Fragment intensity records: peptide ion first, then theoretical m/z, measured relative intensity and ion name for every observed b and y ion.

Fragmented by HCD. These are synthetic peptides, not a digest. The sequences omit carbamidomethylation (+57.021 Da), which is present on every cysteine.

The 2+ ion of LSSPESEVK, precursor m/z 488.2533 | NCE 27
* (147.113; 8) y1
* (201.123; 51) b2
* (246.181; 15) y2
* (288.155; 3) b3
* (344.679; 66) y6 2+
* (375.224; 2) y3
* (388.195; 64) y7 2+
* (431.711; 3) y8 2+
* (462.256; 13) y4
* (514.251; 1) b5
* (591.298; 16) y5
* (601.283; 1) b6
* (688.351; 92) y6
* (775.383; 100) y7
* (862.415; 70) y8

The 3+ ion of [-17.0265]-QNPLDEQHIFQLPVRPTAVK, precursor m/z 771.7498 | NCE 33
* (147.113; 59) y1
* (226.082; 9) b2
* (246.181; 15) y2
* (317.218; 3) y3
* (323.135; 75) b3
* (434.274; 23) y8 2+
* (436.219; 20) b4
* (490.816; 8) y9 2+
* (515.319; 9) y5
* (551.246; 18) b5
* (554.846; 2) y10 2+
* (628.380; 19) y11 2+
* (667.312; 1) b11 2+
* (671.420; 6) y6
* (680.289; 7) b6
* (684.922; 12) y12 2+
* (753.451; 28) y13 2+
* (770.488; 4) y7
* (817.480; 8) y14 2+
* (867.541; 100) y8
* (882.002; 13) y15 2+
* (899.965; 4) b15 2+
* (939.515; 32) y16 2+
* (945.406; 19) b8
* (980.625; 21) y9
* (996.057; 8) y17 2+
* (999.016; 7) b17 2+
* (1034.534; 16) b18 2+
* (1044.584; 5) y18 2+
* (1058.490; 17) b9
* (1084.068; 9) b19 2+
* (1108.684; 11) y10
* (1205.559; 9) b10
* (1255.752; 33) y11
* (1333.617; 11) b11
* (1368.836; 11) y12
* (1446.701; 5) b12
* (1505.895; 2) y13

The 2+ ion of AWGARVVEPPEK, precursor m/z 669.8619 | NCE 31
* (147.113; 18) y1
* (258.124; 6) b2
* (373.208; 16) y3
* (435.235; 5) b8 2+
* (470.261; 80) y4
* (483.761; 9) b9 2+
* (532.288; 4) b10 2+
* (541.304; 3) y10 2+
* (542.283; 4) b5
* (596.809; 3) b11 2+
* (599.304; 3) y5
* (634.343; 3) y11 2+
* (641.352; 3) b6
* (740.420; 10) b7
* (869.463; 100) b8
* (966.516; 9) b9
* (1063.568; 2) b10
* (1081.600; 7) y10
* (1192.611; 16) b11

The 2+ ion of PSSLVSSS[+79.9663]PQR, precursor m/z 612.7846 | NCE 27
* (175.119; 17) y1
* (185.092; 39) b2
* (272.124; 36) b3
* (385.208; 51) b4
* (400.230; 39) y3
* (484.277; 44) b5
* (571.309; 8) b6
* (654.261; 16) y5
* (741.293; 100) y6
* (840.361; 63) y7
* (953.445; 19) y8
* (1040.477; 44) y9
* (1127.509; 28) y10

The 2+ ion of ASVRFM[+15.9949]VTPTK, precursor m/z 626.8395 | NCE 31
* (147.113; 38) y1
* (159.076; 4) b2
* (248.160; 16) y2
* (258.145; 6) b3
* (345.213; 100) y3
* (354.679; 8) b6 2+
* (404.213; 4) b7 2+
* (414.246; 8) b4
* (446.261; 17) y4
* (454.737; 18) b8 2+
* (503.263; 6) b9 2+
* (561.314; 2) b5
* (708.350; 13) b6
* (807.418; 19) b7
* (839.433; 2) y7
* (908.466; 76) b8
* (1106.566; 16) b10

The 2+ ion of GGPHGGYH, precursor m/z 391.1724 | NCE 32
* (115.050; 5) b2
* (156.077; 100) y1
* (212.103; 3) b3
* (285.625; 49) y5 2+
* (319.140; 6) y2
* (334.151; 29) y6 2+
* (349.162; 11) b4
* (362.662; 19) y7 2+
* (376.162; 10) y3
* (406.183; 5) b5
* (433.183; 51) y4
* (463.205; 16) b6
* (570.242; 33) y5
* (626.268; 12) b7

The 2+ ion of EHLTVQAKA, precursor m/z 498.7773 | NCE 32
* (218.150; 38) y2
* (267.109; 100) b2
* (289.187; 20) y3
* (380.193; 45) b3
* (417.246; 13) y4
* (434.256; 16) y8 2+
* (516.314; 14) y5
* (580.309; 15) b5
* (617.362; 37) y6
* (708.367; 21) b6
* (730.446; 52) y7
* (779.405; 15) b7

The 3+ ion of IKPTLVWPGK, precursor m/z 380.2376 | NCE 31
* (147.113; 14) y1
* (151.097; 7) y3 2+
* (204.134; 34) y2
* (242.186; 5) b2
* (301.187; 100) y3
* (339.239; 1) b3
* (440.287; 9) b4
* (468.289; 23) b8 2+
* (487.266; 25) y4
* (553.371; 6) b5
* (586.335; 4) y5
* (652.439; 3) b6

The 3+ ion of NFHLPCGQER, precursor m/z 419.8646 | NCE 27
* (175.119; 13) y1
* (304.162; 22) y2
* (373.666; 17) y6 2+
* (399.178; 16) b3
* (430.208; 3) y7 2+
* (432.220; 21) y3
* (489.242; 100) y4
* (498.738; 3) y8 2+
* (512.262; 15) b4
* (572.272; 6) y9 2+
* (609.314; 3) b5
* (649.272; 24) y5
* (746.325; 45) y6
* (859.409; 9) y7

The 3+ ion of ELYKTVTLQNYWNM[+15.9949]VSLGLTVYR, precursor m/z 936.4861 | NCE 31
* (175.119; 17) y1
* (243.134; 10) b2
* (338.182; 20) y2
* (437.251; 10) y3
* (534.292; 5) b4
* (538.298; 23) y4
* (595.824; 2) b10 2+
* (635.340; 6) b5
* (651.382; 10) y5
* (677.356; 7) b11 2+
* (708.404; 60) y6
* (734.408; 7) b6
* (821.488; 24) y7
* (835.456; 5) b7
* (900.935; 3) b14 2+
* (908.520; 100) y8
* (948.540; 12) b8
* (1007.588; 40) y9
* (1076.599; 6) b9
* (1154.624; 10) y10
* (1190.642; 10) b10
* (1268.667; 21) y11
* (1353.705; 6) b11
* (1454.746; 7) y12
* (1731.852; 2) y14

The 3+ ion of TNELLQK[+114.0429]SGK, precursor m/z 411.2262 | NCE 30
* (147.113; 25) y1
* (204.134; 34) y2
* (216.098; 73) b2
* (267.156; 2) y4 2+
* (291.166; 100) y3
* (331.185; 4) y5 2+
* (345.140; 82) b3
* (387.727; 10) y6 2+
* (444.269; 2) y7 2+
* (458.225; 41) b4
* (508.790; 2) y8 2+
* (533.304; 97) y4
* (571.309; 10) b5
* (661.363; 40) y5
* (699.367; 2) b6
* (774.447; 33) y6
* (887.531; 9) y7

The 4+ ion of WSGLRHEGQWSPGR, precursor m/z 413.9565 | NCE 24
* (165.100; 12) y3 2+
* (175.119; 11) y1
* (208.616; 1) y4 2+
* (232.140; 6) y2
* (274.119; 1) b2
* (308.488; 3) b8 3+
* (329.193; 100) y3
* (403.867; 10) y10 3+
* (416.225; 15) y4
* (433.717; 1) b7 2+
* (462.228; 3) b8 2+
* (489.580; 5) y13 3+
* (526.257; 27) b9 2+
* (602.305; 6) y5
* (605.297; 9) y10 2+
* (619.297; 8) b10 2+
* (662.813; 3) b11 2+
* (737.384; 1) b6
* (1051.507; 1) b9

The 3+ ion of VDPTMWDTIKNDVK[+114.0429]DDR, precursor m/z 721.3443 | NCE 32
* (175.119; 36) y1
* (215.103; 36) b2
* (290.146; 48) y2
* (405.173; 7) y3
* (488.228; 6) y7 2+
* (552.276; 18) y8 2+
* (608.818; 6) y9 2+
* (647.311; 27) y4
* (708.827; 6) b12 2+
* (716.855; 34) y11 2+
* (746.379; 33) y5
* (809.895; 71) y12 2+
* (861.406; 26) y6
* (875.415; 78) y13 2+
* (925.939; 69) y14 2+
* (974.465; 57) y15 2+
* (975.449; 100) y7
* (1031.979; 10) y16 2+
* (1103.544; 56) y8
* (1216.628; 16) y9
* (1317.676; 14) y10
* (1432.703; 17) y11